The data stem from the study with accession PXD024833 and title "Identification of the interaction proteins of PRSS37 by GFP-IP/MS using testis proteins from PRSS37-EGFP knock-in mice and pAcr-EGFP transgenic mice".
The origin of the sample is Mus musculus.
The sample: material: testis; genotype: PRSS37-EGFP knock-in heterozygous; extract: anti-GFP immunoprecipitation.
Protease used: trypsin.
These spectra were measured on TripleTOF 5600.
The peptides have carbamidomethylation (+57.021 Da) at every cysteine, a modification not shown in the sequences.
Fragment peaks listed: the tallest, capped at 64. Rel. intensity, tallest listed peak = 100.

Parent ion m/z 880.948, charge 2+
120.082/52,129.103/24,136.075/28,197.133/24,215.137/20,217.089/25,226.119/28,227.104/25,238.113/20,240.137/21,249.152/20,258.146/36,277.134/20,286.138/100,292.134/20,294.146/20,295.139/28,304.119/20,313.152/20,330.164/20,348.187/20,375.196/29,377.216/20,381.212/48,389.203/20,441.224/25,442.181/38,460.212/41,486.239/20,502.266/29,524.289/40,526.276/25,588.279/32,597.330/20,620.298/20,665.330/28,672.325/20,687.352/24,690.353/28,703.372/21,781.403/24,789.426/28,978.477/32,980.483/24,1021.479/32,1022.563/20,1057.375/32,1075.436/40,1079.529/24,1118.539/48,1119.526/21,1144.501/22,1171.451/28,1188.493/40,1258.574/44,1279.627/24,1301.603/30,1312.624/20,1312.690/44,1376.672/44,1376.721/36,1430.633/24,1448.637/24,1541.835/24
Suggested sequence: DGIVPSLTYQVFFM(+15.99)K
How sure: 0.99
PTMs: oxidation on M14; Elemental formula: C83H125N17O23S; Calculated mass: 1759.8855 Da; Intensity explained: 29%; Bond coverage: 9 of 14; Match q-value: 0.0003; Source protein: Unconventional myosin-VIIa (Myo7a, P97479); Location: 1981-1995; Order not shown by the fragments: D1-I3, S6-L7, Y9-Q10, M14-K15
Annotated peaks: y2 (294.146), y3 (441.224), y4 (588.279), y5 (687.352), y7 (978.477), y8 (1079.529), y10 (1279.627), y11 (1376.672), b3 (286.138), y1-H2O (129.103), y3-CH4SO (377.216), y11-CH4SO (1312.690), a3 (258.146), imm(F) (120.082), imm(Y) (136.075)